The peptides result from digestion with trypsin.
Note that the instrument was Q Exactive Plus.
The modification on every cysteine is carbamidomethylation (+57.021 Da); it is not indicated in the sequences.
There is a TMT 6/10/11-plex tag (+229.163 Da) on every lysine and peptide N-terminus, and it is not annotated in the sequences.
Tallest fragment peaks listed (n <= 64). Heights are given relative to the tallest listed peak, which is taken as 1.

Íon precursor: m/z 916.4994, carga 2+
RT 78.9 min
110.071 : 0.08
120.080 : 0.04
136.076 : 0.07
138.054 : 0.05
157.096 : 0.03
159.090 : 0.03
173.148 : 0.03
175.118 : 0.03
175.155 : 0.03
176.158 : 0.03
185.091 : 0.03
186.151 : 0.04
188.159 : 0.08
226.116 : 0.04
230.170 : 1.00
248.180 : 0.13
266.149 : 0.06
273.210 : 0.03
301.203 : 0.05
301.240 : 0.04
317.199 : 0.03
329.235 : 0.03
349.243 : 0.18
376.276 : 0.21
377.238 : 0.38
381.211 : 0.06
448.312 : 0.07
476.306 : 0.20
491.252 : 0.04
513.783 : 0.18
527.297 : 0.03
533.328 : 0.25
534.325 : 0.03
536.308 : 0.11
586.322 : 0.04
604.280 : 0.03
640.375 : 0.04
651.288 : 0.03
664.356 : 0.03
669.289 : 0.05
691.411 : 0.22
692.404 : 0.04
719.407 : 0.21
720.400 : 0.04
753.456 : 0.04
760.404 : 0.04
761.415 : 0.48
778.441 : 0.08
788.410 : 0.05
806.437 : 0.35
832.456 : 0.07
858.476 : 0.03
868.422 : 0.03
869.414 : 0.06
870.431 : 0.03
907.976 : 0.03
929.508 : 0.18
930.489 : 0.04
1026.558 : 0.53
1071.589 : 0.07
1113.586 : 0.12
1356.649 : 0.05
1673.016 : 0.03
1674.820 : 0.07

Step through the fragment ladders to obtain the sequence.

With a charge of 2+, the precursor at m/z 916.4994 amounts to 1830.984 Da as a neutral molecule.

y ions: C-terminus first, starting mass water plus a proton (19.018):
y1 376.276: +357.258 = K(+229.16)
y2 536.308: +160.032 = C(+57.02)
y3 664.356: +128.048 = Q
y4 761.415: +97.059 = P
y5 832.456: +71.041 = A
y6 929.508: +97.052 = P
y7 1026.558: +97.050 = P
y8 1113.586: +87.028 = S
Subtracting the last y ion from MH+: 718.41 = a gap (residues unknown)

The b ladder begins at 1.007 (a proton) and is read from the N-terminus:
b1 377.238: +376.231 = F with the terminal +229.16
b2 476.306: +99.068 = V
b3 533.328: +57.022 = G
b4 719.407: +186.079 = W
b5 806.437: +87.030 = S
b? 1071.589: +265.152 = a gap (residues unknown)

The match is FVGWSPPAPQCK (calculated mass 1830.986 Da).

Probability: 99%
Peak assignments: 120.080 Imm-F, 157.096 VG internal, 159.090 Imm-W, 185.091 SP internal, 230.170 intact tag, 266.149 PPA internal, 349.243 a1, 376.276 y1, 377.238 b1, 448.312 a2, 476.306 b2, 513.783 y7^2, 533.328 b3, 536.308 y2, 651.288 PPAPQC internal, 664.356 y3, 691.411 a4, 719.407 b4, 761.415 y4, 778.441 a5, 806.437 b5, 832.456 y5, 907.976 parent-NH3^2, 929.508 y6, 1026.558 y7, 1071.589 b8, 1113.586 y8